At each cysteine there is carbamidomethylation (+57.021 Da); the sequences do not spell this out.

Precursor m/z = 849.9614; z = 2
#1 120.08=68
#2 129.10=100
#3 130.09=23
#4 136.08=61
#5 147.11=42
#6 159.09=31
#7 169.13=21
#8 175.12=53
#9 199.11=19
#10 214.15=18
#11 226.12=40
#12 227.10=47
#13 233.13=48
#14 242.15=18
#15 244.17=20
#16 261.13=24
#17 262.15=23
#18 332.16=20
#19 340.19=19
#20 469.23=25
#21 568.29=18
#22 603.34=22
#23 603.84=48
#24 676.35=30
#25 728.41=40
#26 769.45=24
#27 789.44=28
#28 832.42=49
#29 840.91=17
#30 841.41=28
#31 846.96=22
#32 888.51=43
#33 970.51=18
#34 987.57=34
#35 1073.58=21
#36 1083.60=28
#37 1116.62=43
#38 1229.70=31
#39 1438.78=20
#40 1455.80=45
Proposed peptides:
1. DKPELEVVLTEDALK (confident)
Mods: none; Formula: C75H127N17O27; Precursor mass error: -0.3 ppm; Matched intensity: 46%; Bonds covered: 8 of 14; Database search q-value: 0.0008; From protein: A-kinase anchor protein 9 (AKAP9, Q99996); Position in protein: 2461-2475; Protein's organism: Homo sapiens; Residues whose order the peaks leave open: D1-K2, P3-E4, T10-L14
Fragment annotation:
#1 120.08=68 <unknown>
#2 129.10=100 <y1-H2O>
#3 130.09=23 <y1-NH3>
#4 136.08=61 <unknown>
#5 147.11=42 <y1>
#6 159.09=31 <unknown>
#7 169.13=21 <unknown>
#8 175.12=53 <unknown>
#9 199.11=19 <unknown>
#10 214.15=18 <unknown>
#11 226.12=40 <b2-H2O>
#12 227.10=47 <b2-NH3>
#13 233.13=48 <unknown>
#14 242.15=18 <unknown>
#15 244.17=20 <unknown>
#16 261.13=24 <unknown>
#17 262.15=23 <unknown>
#18 332.16=20 <unknown>
#19 340.19=19 <internal PEL>
#20 469.23=25 <internal PELE>
#21 568.29=18 <unknown>
#22 603.34=22 <unknown>
#23 603.84=48 <unknown>
#24 676.35=30 <y6>
#25 728.41=40 <y13 2+>
#26 769.45=24 <unknown>
#27 789.44=28 <y7>
#28 832.42=49 <unknown>
#29 840.91=17 <unknown>
#30 841.41=28 <unknown>
#31 846.96=22 <unknown>
#32 888.51=43 <y8>
#33 970.51=18 <unknown>
#34 987.57=34 <y9>
#35 1073.58=21 <unknown>
#36 1083.60=28 <unknown>
#37 1116.62=43 <y10>
#38 1229.70=31 <y11>
#39 1438.78=20 <y13-NH3>
#40 1455.80=45 <y13>

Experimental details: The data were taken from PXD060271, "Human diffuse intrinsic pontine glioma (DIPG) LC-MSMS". organism=Homo sapiens. For digestion, trypsin was used. The spectra come from Q Exactive HF, and fragmentation was by HCD.